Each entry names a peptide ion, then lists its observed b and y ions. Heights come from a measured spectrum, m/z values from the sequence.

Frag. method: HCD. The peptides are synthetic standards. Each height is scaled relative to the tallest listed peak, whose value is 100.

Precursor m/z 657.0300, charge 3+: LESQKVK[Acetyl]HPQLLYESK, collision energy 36
(147.11, 47) y1
(234.14, 100) y2
(243.13, 70) b2
(330.17, 6) b3
(363.19, 19) y3
(489.27, 45) y8^2+
(496.78, 3) b8^2+
(526.25, 43) y4
(545.31, 4) b9^2+
(557.80, 4) y9^2+
(609.34, 26) b10^2+
(639.33, 31) y5
(642.85, 6) y10^2+
(665.88, 26) b11^2+
(685.39, 16) b6
(692.39, 14) y11^2+
(722.42, 34) b12^2+
(752.42, 45) y6
(756.43, 38) y12^2+
(855.49, 20) b7
(863.98, 30) y14^2+
(880.48, 22) y7
(928.50, 4) y15^2+
(977.53, 88) y8
(992.55, 39) b8
(1114.59, 18) y9
(1284.69, 14) y10

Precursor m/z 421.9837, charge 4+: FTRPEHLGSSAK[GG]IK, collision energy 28
(147.11, 53) y1
(249.12, 20) b2
(260.20, 74) y2
(313.50, 4) b8^3+
(342.51, 2) b9^3+
(374.22, 2) y6^2+
(384.69, 100) b6^2+
(405.22, 9) b3
(441.24, 43) b7^2+
(469.75, 58) b8^2+
(475.91, 4) b12^3+
(479.60, 2) y12^3+
(502.33, 62) y3
(513.26, 54) b9^2+
(556.78, 52) b10^2+
(573.37, 13) y4
(592.30, 27) b11^2+
(631.32, 31) b5
(660.40, 6) y5
(713.37, 9) b12^2+
(747.44, 42) y6
(768.38, 62) b6
(804.46, 9) y7
(881.46, 6) b7
(938.48, 3) b8
(1183.59, 3) b11

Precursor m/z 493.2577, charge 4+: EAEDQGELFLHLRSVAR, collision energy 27
(175.12, 4) y1
(201.09, 8) b2
(280.17, 1) y7^3+
(294.68, 2) y5^2+
(317.87, 2) y8^3+
(345.22, 2) y3
(351.22, 7) y6^2+
(366.89, 12) y9^3+
(404.58, 24) y10^3+
(419.75, 26) y7^2+
(432.26, 2) y4
(447.60, 4) y11^3+
(466.61, 73) y12^3+
(476.30, 51) y8^2+
(509.29, 13) y13^3+
(547.63, 25) y14^3+
(549.83, 100) y9^2+
(573.22, 1) b5
(590.65, 9) y15^3+
(606.37, 91) y10^2+
(614.33, 2) y16^3+
(630.24, 2) b6
(670.89, 17) y11^2+
(699.40, 67) y12^2+
(759.28, 3) b7
(763.43, 4) y13^2+
(820.95, 4) y14^2+

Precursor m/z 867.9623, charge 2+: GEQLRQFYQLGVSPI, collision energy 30
(132.10, 1) y1
(187.07, 1) b2
(229.15, 100) y2
(315.13, 2) b3
(316.19, 41) y3
(511.76, 3) b8^2+
(575.79, 7) b9^2+
(584.32, 3) b5
(585.36, 2) y6
(632.33, 5) b10^2+
(660.84, 7) b11^2+
(710.37, 2) b12^2+
(712.37, 2) b6
(753.89, 2) b13^2+
(859.44, 9) b7
(1022.51, 9) b8
(1150.56, 15) b9
(1263.65, 10) b10
(1320.67, 10) b11
(1419.74, 21) b12
(1506.77, 27) b13